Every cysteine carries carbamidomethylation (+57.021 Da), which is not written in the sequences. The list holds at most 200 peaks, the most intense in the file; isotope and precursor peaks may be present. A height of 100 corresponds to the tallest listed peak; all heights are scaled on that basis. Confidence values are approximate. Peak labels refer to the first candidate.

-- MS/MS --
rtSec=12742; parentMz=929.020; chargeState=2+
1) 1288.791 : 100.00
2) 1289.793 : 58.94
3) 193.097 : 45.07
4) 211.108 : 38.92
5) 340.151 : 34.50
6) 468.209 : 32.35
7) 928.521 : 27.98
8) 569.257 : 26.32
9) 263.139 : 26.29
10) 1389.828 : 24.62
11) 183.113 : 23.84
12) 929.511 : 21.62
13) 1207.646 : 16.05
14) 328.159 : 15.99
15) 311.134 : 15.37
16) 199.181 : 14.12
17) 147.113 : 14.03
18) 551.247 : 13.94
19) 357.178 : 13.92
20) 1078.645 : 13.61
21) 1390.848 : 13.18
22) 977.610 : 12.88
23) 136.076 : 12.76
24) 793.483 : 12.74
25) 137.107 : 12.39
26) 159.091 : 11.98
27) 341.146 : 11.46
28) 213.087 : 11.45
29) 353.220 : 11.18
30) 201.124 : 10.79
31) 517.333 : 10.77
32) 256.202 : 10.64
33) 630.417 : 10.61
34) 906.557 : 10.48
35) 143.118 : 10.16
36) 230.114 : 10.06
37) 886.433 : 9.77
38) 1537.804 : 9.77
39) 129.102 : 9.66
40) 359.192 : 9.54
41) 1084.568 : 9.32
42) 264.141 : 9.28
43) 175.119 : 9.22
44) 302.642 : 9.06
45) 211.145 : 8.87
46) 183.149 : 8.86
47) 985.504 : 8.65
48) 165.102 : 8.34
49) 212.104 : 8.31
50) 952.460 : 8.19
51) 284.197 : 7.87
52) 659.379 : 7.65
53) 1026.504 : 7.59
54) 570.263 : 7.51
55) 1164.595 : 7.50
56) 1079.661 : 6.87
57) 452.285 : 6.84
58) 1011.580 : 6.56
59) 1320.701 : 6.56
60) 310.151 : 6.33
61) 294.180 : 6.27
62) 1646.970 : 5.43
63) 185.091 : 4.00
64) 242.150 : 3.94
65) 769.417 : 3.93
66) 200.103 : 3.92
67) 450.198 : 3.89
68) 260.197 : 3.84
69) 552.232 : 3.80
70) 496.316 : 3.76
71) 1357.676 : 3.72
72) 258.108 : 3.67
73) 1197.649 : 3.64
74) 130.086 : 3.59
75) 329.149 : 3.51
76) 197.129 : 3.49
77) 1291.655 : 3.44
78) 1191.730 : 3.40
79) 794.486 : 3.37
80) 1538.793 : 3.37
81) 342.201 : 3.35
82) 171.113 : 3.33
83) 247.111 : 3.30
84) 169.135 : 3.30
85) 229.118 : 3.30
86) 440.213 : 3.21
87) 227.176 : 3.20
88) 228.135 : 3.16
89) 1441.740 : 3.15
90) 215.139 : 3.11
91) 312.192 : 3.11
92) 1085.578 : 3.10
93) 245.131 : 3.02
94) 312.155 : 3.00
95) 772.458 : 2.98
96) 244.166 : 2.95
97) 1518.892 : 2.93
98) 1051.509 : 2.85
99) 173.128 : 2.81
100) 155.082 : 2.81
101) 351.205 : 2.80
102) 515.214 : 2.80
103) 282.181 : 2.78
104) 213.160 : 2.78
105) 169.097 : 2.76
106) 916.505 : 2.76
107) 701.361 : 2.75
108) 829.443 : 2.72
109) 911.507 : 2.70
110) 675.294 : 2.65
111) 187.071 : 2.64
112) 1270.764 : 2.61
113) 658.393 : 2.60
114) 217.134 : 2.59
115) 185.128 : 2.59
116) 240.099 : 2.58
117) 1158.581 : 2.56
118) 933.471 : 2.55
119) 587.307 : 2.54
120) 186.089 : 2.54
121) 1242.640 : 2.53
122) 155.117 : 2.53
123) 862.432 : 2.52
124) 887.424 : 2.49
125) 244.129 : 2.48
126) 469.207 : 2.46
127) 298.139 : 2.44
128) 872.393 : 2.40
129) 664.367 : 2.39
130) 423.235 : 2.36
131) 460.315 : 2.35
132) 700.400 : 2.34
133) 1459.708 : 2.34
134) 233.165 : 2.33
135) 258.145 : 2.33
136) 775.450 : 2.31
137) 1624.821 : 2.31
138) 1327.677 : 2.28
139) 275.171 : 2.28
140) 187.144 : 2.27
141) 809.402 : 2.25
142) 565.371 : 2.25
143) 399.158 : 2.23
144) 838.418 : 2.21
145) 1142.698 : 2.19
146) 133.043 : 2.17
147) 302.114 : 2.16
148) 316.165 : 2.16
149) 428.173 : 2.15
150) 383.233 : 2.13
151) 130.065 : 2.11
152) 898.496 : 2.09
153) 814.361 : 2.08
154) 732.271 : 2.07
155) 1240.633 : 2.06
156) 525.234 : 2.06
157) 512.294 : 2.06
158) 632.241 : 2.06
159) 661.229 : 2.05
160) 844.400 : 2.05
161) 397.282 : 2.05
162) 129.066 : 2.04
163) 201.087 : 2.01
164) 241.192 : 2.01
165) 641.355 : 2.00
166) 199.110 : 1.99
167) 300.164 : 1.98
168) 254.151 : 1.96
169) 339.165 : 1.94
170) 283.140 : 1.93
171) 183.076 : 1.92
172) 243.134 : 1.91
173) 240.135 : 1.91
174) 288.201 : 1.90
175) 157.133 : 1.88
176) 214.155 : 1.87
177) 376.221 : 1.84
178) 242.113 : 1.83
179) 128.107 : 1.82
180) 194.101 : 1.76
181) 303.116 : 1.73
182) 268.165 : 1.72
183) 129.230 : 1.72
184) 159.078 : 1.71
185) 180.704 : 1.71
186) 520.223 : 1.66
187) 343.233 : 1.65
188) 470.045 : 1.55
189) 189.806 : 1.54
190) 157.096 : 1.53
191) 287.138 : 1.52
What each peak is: y1-H2O 129.102 | y1-NH3 130.086 | immonium Y 136.076 | LG-CO internal 143.118 | y1 147.113 | AL-CO internal 157.133 | LG internal 171.113 | SL-CO internal 173.128 | AE-H2O internal 183.076 | a2 183.113 | PL-CO internal 183.149 | AL internal 185.128 | LT-CO internal 187.144 | b2-H2O 193.097 | b2-H2O iso1 194.101 | LT-H2O internal 197.129 | LI-CO internal 199.181 | AE internal 201.087 | SL internal 201.124 | b2 211.108 | PL internal 211.145 | QT-H2O internal 212.104 | LT internal 215.139 | LI internal 227.176 | QT internal 230.114 | EQ-H2O internal 240.099 | LGS-H2O internal 240.135 | EQ internal 258.108 | LGS internal 258.145 | y2 260.197 | TPL-H2O internal 294.180 | a3 312.155 | TPL internal 312.192 | b3 340.151 | a4 440.213 | b4-H2O 450.198 | y4 460.315 | b4 468.209 | PLTAL internal 496.316 | y5 517.333 | b5-H2O 551.247 | b5-NH3 552.232 | b5 569.257 | b5 iso1 570.263 | y6 630.417 | PLTALY internal 659.379 | y7 793.483 | y7 iso1 794.486 | b8-H2O 862.432 | y8 906.557 | b9-H2O 933.471 | y9 977.610 | y10 1078.645 | y11 1191.730 | y12-H2O 1270.764 | y12 1288.791 | y12 iso1 1289.793 | y13 1389.828
ID: (+42.01)-PAEQTPLTALYLGSLIK [0.99]
Modifications: acetylation on the N-terminus | Elemental formula: C86H141N19O26 | Calculated monoisotopic mass: 1856.0295 Da | Share of listed intensity explained: 53% | Bond coverage: 14 of 16 | Source protein: Retinaldehyde dehydrogenase 3 (ALDH1A3, P47895) | Residues: 205-221 | Precursor neutral mass: 1856.025 Da

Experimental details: Taxonomy: Homo sapiens. Experimental condition: strain: OVISE; material: cultured cells; genotype: ARID1A mutant with tet-inducible wild-type ARID1A; treatment: doxycycline (ARID1A induction); dose: 1 µg/ml; time: 96 h; medium: RPMI 1640 with 10% fetal calf serum. Digest: trypsin. The technique used to fragment the peptides was HCD.